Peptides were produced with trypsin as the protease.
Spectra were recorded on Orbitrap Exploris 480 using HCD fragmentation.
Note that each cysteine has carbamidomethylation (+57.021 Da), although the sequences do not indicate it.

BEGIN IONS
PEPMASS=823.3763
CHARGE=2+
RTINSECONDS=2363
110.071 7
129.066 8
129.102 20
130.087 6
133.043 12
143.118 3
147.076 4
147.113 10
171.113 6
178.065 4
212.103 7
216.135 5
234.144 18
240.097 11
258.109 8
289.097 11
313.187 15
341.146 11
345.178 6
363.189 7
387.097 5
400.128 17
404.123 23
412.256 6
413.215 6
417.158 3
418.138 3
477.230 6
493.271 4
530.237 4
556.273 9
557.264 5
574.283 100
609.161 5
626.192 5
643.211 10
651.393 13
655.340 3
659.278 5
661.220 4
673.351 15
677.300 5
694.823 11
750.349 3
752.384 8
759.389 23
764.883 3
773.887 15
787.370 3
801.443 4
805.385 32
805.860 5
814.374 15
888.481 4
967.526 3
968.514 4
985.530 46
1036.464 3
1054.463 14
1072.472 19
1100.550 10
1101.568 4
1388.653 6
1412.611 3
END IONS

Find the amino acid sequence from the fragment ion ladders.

Precursor at m/z 823.3763 and 2+, hence neutral mass 1644.738 Da.

y-ion series, C-terminus onward, starting at 19.018 (water plus a proton):
y1 147.113: +128.095 = K
y2 234.144: +87.031 = S
y3 363.189: +129.045 = E
y4 477.230: +114.041 = N
y5 574.283: +97.053 = P
y6 673.351: +99.068 = V
y7 801.443: +128.092 = K
y8 888.481: +87.038 = S
y9 985.530: +97.049 = P
y10 1100.550: +115.020 = D
y12 1388.653: +288.103 = a gap that fits C(+57.02) + Q (order open)
The gap from the last y ion to the whole peptide (MH+) is 257.09, which corresponds to a gap that fits C(+57.02) + P, or E + Q (order open)

b series, read from the N-terminus, starting from a proton (1.007):
b2 258.109: +257.102 = a gap that fits A + W, or C(+57.02) + P, or E + Q (order open)
b3 418.138: +160.029 = C(+57.02)
b5 661.220: +243.082 = a gap that fits D + Q, or E + N, or G + W (order open)
b 1072.472: +411.252 = an unassigned stretch
b 1412.611: +340.139 = an unassigned stretch
The last b ion falls 215.12 short of MH+ minus water, which corresponds to a gap that fits K + S (order open)

The complement of y 1100.550 lies 128.06 from b 418.138: Q

That gives {257.102}CQDPSKVPNESK; these steps do not settle the rest.

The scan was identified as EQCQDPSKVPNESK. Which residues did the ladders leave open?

257.102 = EQ (calculated 257.101)
Its calculated mass is 1644.741 Da, and the precursor gives 1644.738.

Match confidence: 0.99
Fragment ions:
147.113 → y1 +K
234.144 → y2 +S
363.189 → y3 +E
477.230 → y4 +N
574.283 → y5 +P
673.351 → y6 +V
801.443 → y7 +K
888.481 → y8 +S
985.530 → y9 +P
493.271 → y9++
1100.550 → y10 +D
1388.653 → y12 +CQ
694.823 → y12++
258.109 → b2 +EQ
418.138 → b3 +C
661.220 → b5 +QD
1072.472 → b9
1412.611 → b12 +PNE
129.102 → y1-H2O
130.087 → y1-NH3
216.135 → y2-H2O
345.178 → y3-H2O
556.273 → y5-H2O
557.264 → y5-NH3
655.340 → y6-H2O
967.526 → y9-H2O
968.514 → y9-NH3
750.349 → y13-NH3++
240.097 → b2-H2O
400.128 → b3-H2O
643.211 → b5-H2O
1054.463 → b9-H2O
814.374 → precursor-H2O++
212.103 → internal-PN
289.097 → internal-QC
313.187 → internal-PSK
341.146 → internal-QDP
404.123 → internal-CQD
412.256 → internal-PSKV
417.158 → internal-QCQ
133.043 → imm. C(cam)